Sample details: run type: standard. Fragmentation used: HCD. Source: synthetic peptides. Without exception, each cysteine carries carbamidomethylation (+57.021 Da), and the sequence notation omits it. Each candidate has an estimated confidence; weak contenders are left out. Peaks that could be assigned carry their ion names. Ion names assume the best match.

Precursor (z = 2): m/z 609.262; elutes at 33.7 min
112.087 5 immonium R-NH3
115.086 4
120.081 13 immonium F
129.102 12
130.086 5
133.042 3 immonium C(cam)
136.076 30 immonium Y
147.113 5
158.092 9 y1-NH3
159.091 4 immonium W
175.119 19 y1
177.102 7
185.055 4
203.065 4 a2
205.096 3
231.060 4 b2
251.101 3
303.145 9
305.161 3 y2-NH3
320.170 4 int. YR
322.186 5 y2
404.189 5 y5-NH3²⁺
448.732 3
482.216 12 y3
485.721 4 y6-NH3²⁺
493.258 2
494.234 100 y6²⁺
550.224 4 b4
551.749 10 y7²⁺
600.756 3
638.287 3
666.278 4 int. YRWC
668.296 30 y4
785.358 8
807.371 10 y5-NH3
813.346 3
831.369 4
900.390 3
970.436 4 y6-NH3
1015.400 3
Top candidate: DDYRWCFR
Estimated probability: 99%
Competing matches: none
Modified residues: only the fixed ones; Formula: C54H72N16O15S; Monoisotopic mass: 1216.5084 Da; Explained intensity: 77%; Cleavages seen: 6 of 7; Measured neutral mass: 1216.509 Da; Order taken from the database: Y3-R4